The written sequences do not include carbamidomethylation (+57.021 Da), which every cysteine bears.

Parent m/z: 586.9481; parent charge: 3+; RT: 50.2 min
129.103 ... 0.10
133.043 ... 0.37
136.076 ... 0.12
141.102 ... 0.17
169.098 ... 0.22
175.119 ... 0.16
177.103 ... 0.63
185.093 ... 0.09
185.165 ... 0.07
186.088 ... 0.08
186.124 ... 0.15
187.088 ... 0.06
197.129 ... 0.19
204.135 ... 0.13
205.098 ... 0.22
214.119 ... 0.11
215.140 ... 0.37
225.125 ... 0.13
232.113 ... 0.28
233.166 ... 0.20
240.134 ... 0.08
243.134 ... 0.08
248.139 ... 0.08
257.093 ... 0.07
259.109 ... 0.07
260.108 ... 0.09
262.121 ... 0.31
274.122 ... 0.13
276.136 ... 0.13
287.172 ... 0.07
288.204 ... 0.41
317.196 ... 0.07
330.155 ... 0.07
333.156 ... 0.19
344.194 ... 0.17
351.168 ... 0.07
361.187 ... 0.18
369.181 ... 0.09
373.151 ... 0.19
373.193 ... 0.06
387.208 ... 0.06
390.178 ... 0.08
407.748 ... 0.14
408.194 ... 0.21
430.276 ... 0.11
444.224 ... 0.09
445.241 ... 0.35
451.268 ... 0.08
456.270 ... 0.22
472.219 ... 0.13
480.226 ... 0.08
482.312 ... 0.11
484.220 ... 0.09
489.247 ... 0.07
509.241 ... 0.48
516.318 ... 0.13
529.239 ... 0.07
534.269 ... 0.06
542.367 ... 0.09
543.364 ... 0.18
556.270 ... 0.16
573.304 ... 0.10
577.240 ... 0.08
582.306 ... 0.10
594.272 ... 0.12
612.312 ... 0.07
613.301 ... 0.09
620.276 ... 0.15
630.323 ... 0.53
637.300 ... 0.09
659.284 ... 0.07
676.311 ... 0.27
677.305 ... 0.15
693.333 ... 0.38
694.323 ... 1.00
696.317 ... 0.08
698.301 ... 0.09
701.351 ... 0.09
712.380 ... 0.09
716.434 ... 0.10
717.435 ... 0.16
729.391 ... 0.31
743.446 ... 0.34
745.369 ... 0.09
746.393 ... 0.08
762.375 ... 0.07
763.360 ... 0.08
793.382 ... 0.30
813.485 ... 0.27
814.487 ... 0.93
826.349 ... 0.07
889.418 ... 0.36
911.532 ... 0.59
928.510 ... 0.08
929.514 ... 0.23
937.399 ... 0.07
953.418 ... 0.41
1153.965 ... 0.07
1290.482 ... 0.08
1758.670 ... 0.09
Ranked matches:
  GFQFNVICVGQTGM(+15.99)GK (99%)
Formula: C76H119N21O23S2
Calculated monoisotopic mass: 1757.8229 Da
Explained intensity: 44%
Bond coverage: 13 of 15
Taxon: Gibberella zeae
Observed mass: 1757.822 Da
Residues whose order the peaks leave open: G1-F2, G15-K16
Fragment annotation:
- 694.323: y7
- 177.103: a2
- 630.323: y7-CH4SO
- 509.241: y5
- 953.418: y9
- 693.333: b6
- 133.043: Imm-C(cam)
- 889.418: y9-CH4SO
- 445.241: y5-CH4SO
- 729.391: y8-CH4SO
- 793.382: y8
- 676.311: b6-NH3
- 205.098: b2
- 408.194: y4
- 333.156: b3
- 361.187: FNV internal
- 344.194: y4-CH4SO
- 620.276: y6-NH3
- 186.124: y2-H2O
- 204.135: y2
- 594.272: b5
- 129.103: y1-H2O
- 573.304: y6-CH4SO
- 637.300: y6
- 480.226: b4
- 390.178: QFN internal
- 577.240: b5-NH3
- 287.172: y3-CH4SO
- 351.168: y3
- 489.247: QFNV internal
- 187.088: b2-H2O
- 373.193: VIC internal
Probably mixed in: EIDPSLLDLR, charge 2, m/z 585.82; its peaks: y1 175.119, b2 243.134, y2 288.204, y4 516.318, y6 716.434, y7 813.485, y8 928.510

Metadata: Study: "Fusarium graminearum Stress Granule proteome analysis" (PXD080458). The sample was obtained from Fusarium graminearum. Conditions of this sample: extract: stress granule-enriched fraction. Enzyme: trypsin. The peptides were measured on Q Exactive.